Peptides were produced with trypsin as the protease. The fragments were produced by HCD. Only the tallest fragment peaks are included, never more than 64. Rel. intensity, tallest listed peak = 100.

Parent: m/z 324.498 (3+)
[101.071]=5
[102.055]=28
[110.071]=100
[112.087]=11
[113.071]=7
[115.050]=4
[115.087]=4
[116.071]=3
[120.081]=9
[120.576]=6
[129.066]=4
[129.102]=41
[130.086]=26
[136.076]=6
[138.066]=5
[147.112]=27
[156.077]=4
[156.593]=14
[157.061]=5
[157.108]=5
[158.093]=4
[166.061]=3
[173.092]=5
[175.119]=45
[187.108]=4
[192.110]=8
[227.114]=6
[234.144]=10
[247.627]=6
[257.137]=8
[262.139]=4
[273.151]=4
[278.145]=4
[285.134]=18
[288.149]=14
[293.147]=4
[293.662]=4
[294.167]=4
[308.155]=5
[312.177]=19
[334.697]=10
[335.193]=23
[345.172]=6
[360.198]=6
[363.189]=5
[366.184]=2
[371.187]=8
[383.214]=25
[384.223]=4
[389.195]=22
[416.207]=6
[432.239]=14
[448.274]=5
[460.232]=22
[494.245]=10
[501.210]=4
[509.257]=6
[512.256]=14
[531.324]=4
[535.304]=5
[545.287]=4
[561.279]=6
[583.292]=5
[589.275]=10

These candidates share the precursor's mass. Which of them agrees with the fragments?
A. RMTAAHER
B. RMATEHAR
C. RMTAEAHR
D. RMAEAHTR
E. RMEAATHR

C
Matched b and y ions per candidate: 6 for A, 7 for B, 11 for C, 2 for D and 4 for E.

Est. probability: 0.99
Ion assignments: 175.119 y1+ | 312.177 y2+ | 156.593 y2++ | 383.214 y3+ | 192.110 y3++ | 512.256 y4+ | 583.292 y5+ | 288.149 b2+ | 389.195 b3+ | 460.232 b4+ | 589.275 b5+ | 157.108 y1-H2O+ | 158.093 y1-NH3+ | 294.167 y2-H2O+ | 366.184 y3-NH3+ | 494.245 y4-H2O+ | 247.627 y4-H2O++ | 371.187 b3-H2O+ | 432.239 a4+ | 561.279 a5+ | 173.092 internal-TA | 102.055 immonium E | 110.071 immonium H | 112.087 immonium R-NH3